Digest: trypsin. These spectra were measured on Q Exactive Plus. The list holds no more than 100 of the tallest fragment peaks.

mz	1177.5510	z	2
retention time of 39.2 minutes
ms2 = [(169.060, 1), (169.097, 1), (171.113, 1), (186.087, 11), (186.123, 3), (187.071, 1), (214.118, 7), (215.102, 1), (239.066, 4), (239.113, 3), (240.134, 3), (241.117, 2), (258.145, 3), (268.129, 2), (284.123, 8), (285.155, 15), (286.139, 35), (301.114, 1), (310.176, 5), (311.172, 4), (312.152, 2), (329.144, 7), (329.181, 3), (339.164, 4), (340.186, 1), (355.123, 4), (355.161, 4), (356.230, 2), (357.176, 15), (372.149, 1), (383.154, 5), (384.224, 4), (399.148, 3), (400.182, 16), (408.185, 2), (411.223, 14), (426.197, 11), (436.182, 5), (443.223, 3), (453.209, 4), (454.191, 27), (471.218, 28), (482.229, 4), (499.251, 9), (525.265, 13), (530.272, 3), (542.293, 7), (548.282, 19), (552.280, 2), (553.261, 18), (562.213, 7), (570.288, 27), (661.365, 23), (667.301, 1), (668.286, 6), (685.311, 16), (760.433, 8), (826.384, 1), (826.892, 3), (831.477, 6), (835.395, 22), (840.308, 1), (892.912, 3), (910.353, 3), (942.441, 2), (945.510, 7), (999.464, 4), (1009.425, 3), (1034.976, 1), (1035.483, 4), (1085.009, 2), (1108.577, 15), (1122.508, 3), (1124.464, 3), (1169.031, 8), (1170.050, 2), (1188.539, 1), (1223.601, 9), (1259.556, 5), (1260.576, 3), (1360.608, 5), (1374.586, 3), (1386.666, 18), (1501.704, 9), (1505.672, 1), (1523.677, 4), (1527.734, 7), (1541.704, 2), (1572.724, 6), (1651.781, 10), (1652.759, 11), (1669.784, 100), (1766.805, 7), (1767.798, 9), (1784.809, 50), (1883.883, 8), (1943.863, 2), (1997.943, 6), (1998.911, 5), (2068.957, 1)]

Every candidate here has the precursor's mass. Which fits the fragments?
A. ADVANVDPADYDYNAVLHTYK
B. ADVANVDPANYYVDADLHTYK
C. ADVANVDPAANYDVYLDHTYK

A, sequence ADVANVDPADYDYNAVLHTYK.

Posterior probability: 99%
Identified fragments: 310.176 y2 +YK, 411.223 y3 +T, 548.282 y4 +H, 661.365 y5 +L, 760.433 y6 +V, 831.477 y7 +A, 945.510 y8 +N, 1108.577 y9 +Y, 1223.601 y10 +D, 1386.666 y11 +Y, 1501.704 y12 +D, 1572.724 y13 +A, 1669.784 y14 +P, 835.395 y14²⁺, 1784.809 y15 +D, 892.912 y15²⁺, 1883.883 y16 +V, 942.441 y16²⁺, 999.464 y17²⁺ +N, 2068.957 y18 +A, 1034.976 y18²⁺, 187.071 b2 +AD, 286.139 b3 +V, 357.176 b4 +A, 471.218 b5 +N, 570.288 b6 +V, 685.311 b7 +D, 1943.863 b18, 530.272 y4-H2O, 1651.781 y14-H2O, 1652.759 y14-NH3, 826.384 y14-H2O²⁺, 1766.805 y15-H2O, 1767.798 y15-NH3, 169.060 b2-H2O, 268.129 b3-H2O, 339.164 b4-H2O, 453.209 b5-H2O, 454.191 b5-NH3, 552.280 b6-H2O, 553.261 b6-NH3, 667.301 b7-H2O, 668.286 b7-NH3, 258.145 a3, 329.181 a4, 443.223 a5, 542.293 a6, 1169.031 parent-NH3²⁺, 169.097 internal PA, 171.113 internal VA, 186.087 internal AN, 186.123 internal NV-CO, 214.118 internal NV, 215.102 internal DV, 239.113 internal HT, 284.123 internal DPA, 285.155 internal VAN, 312.152 internal VDP, 329.144 internal NVD, 384.224 internal VANV, 399.148 internal DPAD, 400.182 internal DVAN, 426.197 internal NVDP, 562.213 internal PADYD